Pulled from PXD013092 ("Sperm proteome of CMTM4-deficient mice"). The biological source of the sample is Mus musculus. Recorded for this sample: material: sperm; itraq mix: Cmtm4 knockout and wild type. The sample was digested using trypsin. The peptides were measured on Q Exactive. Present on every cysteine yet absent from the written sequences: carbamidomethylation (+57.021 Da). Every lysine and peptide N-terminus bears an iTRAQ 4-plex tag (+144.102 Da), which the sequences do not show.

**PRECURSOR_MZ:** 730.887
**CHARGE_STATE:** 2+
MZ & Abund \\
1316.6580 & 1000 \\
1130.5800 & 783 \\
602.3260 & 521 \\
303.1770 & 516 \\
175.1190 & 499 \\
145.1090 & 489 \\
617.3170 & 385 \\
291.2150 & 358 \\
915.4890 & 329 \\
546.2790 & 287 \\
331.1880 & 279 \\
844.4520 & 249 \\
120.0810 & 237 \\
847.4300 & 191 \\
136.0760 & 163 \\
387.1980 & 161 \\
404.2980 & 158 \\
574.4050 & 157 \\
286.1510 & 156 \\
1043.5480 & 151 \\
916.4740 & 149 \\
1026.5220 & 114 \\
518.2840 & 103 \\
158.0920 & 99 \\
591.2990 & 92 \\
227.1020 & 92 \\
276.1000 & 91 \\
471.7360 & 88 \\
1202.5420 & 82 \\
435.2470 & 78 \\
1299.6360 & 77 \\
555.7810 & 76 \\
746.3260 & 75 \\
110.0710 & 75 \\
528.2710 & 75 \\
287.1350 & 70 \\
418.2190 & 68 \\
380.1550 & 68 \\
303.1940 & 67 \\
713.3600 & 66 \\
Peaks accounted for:
175.12  y1+
303.18  y2+
602.33  y5+
844.45  y7+
915.49  y8+
1043.55  y9+
1130.58  y10+
331.19  b1+
418.22  b2+
546.28  b3+
617.32  b4+
158.09  y1-NH3+
286.15  y2-NH3+
1026.52  y9-NH3+
528.27  b3-H2O+
303.19  a1+
518.28  a3+
287.14  int. SQA
145.11  whole tag
Top hit: WSQALEGLEQR - 0.99
Mods: only the fixed ones
Molecular formula: C61[13C]3H101N18[15N]O20
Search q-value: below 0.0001
Taxon: Mus musculus
Neutral mass: 1459.759 Da